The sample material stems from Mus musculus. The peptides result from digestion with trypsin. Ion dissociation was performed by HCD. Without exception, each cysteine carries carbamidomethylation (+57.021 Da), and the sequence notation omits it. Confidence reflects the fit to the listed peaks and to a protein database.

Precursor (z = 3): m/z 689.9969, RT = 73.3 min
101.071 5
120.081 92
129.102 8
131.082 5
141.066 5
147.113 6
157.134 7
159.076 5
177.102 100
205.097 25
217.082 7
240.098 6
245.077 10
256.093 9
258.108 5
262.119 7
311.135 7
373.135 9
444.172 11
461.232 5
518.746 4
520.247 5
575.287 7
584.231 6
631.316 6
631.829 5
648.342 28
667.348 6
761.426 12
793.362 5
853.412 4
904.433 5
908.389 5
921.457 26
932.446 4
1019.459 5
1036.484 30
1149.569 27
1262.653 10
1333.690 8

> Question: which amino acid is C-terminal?
Residue: lysine (K).

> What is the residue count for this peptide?
Residues: 19.

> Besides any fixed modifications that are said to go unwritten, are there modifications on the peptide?
None.

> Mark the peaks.
147.113 y1+; 131.082 y2++; 648.342 y6+; 761.426 y7+; 921.457 y8+; 461.232 y8++; 1036.484 y9+; 518.746 y9++; 1149.569 y10+; 575.287 y10++; 1262.653 y11+; 631.829 y11++; 1333.690 y12+; 667.348 y12++; 853.412 y15++; 932.446 y17++; 205.097 b2+; 262.119 b3+; 129.102 y1-H2O+; 631.316 y6-NH3+; 1019.459 y9-NH3+; 177.102 a2+; 141.066 int GT-H2O; 159.076 int GT; 217.082 int TD; 240.098 int EQ-H2O; 245.077 int DE; 258.108 int EQ; 373.135 int DEQ; 444.172 int DEQA; 101.071 imm Q; 120.081 imm F

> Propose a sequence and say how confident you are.
1. GFGTDEQAIIDCLGSRSNK (confidence 0.99)

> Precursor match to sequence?
The theoretical m/z is 689.9970, which gives an error of -0.1 ppm.